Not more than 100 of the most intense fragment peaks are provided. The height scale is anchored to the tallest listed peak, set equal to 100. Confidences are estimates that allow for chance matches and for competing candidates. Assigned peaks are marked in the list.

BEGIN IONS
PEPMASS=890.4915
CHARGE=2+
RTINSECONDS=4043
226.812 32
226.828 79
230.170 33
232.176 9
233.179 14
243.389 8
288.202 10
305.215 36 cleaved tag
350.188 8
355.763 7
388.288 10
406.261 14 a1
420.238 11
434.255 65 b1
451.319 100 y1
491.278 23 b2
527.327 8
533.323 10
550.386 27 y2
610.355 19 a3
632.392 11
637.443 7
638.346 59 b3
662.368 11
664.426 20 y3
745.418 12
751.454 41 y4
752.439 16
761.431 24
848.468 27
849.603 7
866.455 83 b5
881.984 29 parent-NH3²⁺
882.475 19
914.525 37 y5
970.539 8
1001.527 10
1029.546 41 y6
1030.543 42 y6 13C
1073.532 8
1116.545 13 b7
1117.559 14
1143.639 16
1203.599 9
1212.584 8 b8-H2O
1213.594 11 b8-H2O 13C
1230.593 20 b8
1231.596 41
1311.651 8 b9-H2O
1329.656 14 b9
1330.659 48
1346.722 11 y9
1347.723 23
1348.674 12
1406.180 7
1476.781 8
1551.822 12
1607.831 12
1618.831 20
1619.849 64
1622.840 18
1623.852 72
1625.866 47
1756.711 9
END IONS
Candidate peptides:
1. (+304.21)-EGFIDYSNVK(+304.21), 0.99
Elemental formula: C69[13C]14H128N14[15N]4O24 | Calculated monoisotopic mass: 1778.9700 Da | Intensity explained: 46% | Backbone bonds with an ion: 9 of 9 | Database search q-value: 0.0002 | Organism: Bdellovibrio bacteriovorus | Observed mass: 1778.968 Da

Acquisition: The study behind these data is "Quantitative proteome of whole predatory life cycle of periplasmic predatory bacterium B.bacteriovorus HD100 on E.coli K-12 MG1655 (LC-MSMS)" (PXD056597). The sample was obtained from Bdellovibrio bacteriovorus HD100. Peptides were generated by digestion with trypsin. Data acquired on Orbitrap Fusion Lumos.